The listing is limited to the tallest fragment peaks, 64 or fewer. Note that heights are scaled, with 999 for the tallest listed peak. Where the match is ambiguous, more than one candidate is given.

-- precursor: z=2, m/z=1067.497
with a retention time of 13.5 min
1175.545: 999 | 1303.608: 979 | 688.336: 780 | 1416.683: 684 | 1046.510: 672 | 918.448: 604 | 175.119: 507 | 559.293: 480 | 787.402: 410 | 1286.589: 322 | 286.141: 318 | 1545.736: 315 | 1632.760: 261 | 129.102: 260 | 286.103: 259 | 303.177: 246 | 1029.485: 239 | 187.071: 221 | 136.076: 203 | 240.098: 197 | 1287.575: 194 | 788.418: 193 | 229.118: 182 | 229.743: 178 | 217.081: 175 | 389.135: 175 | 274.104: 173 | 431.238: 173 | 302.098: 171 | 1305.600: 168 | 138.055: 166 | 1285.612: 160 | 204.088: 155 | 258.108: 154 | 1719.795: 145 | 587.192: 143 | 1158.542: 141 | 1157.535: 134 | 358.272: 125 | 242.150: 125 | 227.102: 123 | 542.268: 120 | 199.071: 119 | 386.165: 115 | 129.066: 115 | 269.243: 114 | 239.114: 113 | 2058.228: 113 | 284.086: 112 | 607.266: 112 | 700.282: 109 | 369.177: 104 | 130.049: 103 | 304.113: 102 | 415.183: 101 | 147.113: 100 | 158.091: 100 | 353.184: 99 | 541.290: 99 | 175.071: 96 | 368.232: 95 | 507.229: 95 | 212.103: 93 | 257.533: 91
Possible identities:
#1 LDGESSELQEQMVEQQQR: near certain, 99%
Modifications: none | Monoisotopic mass: 2132.9644 Da | Matched intensity: 76% | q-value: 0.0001 | Protein's organism: Homo sapiens
Labelled peaks: 158.091: y1-NH3, 175.071: int SS, 175.119: y1, 187.071: int GE, 199.071: int ES-H2O, 217.081: int ES, 229.118: b2, 240.098: int QE-H2O, 242.150: int LQ, 258.108: int QE, 274.104: int GES, 284.086: int DGE-H2O, 286.103: int ESS-H2O, 286.141: b3, 302.098: int DGE, 303.177: y2, 304.113: int ESS, 386.165: int QEQ, 415.183: b4, 431.238: y3, 542.268: y4-NH3, 559.293: y4, 688.336: y5, 700.282: b7-H2O, 787.402: y6, 918.448: y7, 1029.485: y8-NH3, 1046.510: y8, 1157.535: y9-H2O, 1158.542: y9-H2O isotope, 1175.545: y9, 1285.612: y10-H2O, 1286.589: y10-NH3, 1303.608: y10, 1416.683: y11, 1545.736: y12, 1632.760: y13, 1719.795: y14

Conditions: Source organism: Homo sapiens. The peptides result from digestion with trypsin. Precursors were fragmented using HCD; instrument: Q Exactive Plus.